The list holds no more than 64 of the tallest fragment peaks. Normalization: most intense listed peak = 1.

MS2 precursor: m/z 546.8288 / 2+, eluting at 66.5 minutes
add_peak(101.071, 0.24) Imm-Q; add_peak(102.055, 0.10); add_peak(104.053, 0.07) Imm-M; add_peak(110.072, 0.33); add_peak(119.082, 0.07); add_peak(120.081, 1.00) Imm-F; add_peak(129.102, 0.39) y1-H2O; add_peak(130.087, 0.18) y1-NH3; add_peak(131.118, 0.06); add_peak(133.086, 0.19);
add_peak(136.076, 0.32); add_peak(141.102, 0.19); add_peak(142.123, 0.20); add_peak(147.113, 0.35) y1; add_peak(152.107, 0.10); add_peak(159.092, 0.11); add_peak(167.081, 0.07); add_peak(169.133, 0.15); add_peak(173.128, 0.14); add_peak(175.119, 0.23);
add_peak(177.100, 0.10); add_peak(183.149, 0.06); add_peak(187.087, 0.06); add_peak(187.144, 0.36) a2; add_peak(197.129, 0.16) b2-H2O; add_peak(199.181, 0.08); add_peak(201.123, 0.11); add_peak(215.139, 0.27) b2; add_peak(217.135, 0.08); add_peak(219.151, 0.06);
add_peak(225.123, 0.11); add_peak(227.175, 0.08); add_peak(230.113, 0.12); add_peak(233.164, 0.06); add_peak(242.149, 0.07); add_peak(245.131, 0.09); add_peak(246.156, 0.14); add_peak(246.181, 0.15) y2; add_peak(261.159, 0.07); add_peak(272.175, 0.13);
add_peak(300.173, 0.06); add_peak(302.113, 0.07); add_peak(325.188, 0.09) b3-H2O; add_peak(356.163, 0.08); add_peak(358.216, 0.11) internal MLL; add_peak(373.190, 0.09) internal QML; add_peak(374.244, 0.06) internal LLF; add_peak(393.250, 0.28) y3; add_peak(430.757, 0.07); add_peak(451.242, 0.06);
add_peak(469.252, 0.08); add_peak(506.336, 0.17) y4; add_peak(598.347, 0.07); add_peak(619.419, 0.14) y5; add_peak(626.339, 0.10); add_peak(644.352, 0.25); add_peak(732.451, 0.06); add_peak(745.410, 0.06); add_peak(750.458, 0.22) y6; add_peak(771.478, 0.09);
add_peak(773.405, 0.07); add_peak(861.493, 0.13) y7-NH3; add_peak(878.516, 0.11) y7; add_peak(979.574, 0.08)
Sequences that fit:
  LTQMLLFVK (prob. 99%)
Calculated mass: 1091.6413 Da
Share of listed intensity explained: 48%
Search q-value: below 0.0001
Taxon: Drosophila melanogaster
Measured neutral mass: 1091.643 Da

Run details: Sample organism: Drosophila melanogaster. The sample was digested using trypsin. Acquisition details: instrument Q Exactive, fragmentation HCD.